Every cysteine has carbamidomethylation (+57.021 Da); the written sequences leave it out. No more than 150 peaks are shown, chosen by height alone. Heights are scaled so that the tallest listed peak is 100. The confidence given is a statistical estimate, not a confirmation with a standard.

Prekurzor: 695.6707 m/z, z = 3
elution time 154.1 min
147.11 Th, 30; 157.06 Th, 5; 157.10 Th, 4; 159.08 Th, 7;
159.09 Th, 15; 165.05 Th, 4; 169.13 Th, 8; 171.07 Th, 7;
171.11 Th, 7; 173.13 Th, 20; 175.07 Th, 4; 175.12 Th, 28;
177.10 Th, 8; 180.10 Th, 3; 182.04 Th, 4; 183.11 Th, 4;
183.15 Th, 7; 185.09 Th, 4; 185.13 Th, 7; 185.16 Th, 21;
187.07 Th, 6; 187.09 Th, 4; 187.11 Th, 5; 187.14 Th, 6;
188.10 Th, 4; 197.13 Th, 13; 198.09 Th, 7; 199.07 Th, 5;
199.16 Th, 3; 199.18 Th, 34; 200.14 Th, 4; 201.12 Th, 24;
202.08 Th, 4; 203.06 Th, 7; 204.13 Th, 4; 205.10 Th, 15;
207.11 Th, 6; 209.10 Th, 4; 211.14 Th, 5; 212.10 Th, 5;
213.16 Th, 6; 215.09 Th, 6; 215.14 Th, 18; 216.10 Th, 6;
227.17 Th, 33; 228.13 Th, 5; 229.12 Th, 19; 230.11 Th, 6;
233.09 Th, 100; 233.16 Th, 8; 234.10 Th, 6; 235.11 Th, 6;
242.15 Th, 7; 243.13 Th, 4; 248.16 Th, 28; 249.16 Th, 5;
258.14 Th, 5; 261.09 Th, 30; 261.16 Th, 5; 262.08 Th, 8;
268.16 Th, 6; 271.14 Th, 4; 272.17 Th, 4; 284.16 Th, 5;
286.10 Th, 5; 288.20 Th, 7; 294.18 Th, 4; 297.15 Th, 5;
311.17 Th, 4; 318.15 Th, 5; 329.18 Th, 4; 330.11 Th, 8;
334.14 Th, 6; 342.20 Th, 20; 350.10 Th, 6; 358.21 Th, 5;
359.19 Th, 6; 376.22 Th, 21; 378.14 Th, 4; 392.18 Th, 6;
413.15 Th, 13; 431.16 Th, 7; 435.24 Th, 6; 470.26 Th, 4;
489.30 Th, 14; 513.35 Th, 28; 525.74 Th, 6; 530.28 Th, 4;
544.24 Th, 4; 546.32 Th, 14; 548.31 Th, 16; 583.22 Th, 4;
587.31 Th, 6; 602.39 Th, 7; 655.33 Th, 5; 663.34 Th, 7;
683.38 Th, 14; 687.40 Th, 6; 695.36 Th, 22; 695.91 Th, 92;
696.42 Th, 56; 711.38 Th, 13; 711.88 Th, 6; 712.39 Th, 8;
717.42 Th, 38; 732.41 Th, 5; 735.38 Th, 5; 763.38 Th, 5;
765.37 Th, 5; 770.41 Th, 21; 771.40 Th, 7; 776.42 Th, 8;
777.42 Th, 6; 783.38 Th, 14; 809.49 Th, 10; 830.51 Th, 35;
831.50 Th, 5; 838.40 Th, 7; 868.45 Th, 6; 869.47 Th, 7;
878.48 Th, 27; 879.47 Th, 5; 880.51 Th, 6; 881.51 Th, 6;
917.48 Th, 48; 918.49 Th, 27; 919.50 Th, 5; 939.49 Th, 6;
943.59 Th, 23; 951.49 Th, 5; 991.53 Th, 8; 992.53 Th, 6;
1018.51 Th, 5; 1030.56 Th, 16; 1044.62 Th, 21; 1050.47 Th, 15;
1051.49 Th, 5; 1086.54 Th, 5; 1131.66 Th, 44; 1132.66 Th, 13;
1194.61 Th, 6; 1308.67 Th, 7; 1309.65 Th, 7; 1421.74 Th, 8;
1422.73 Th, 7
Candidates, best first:
1) SDM[+15.9949]NTVLN[+0.9840]YIFSHAQVTK, probability 75%
2) SDM[+15.9949]NTVLN[+0.9840]YIFSHAVQTK, probability 10%
3) another sequence or form, probability 15%
Precursor neutral mass: 2083.990 Da
Interpreted peaks, assuming the first: y1 147.11 | a2 175.07 | b2 203.06 | y2 248.16 | y2 isotope 249.16 | b3-CH4SO 286.10 | y6 2+ 342.20 | b3 350.10 | y5 546.32 | y6 683.38 | y12 2+ 711.38 | y12 2+ isotope 711.88 | y7 770.41 | y15 2+ 868.45 | y8 917.48 | y8 isotope 918.49 | y9 1030.56 | y11 1308.67 | y12 1421.74 | y12 isotope 1422.73

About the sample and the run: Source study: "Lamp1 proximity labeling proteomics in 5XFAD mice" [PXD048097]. In terms of species, the sample is from Mus musculus. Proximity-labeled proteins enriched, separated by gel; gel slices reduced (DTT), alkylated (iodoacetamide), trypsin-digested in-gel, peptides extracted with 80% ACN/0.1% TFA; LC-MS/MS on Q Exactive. Digest: trypsin. Data were collected with HCD fragmentation on Q Exactive.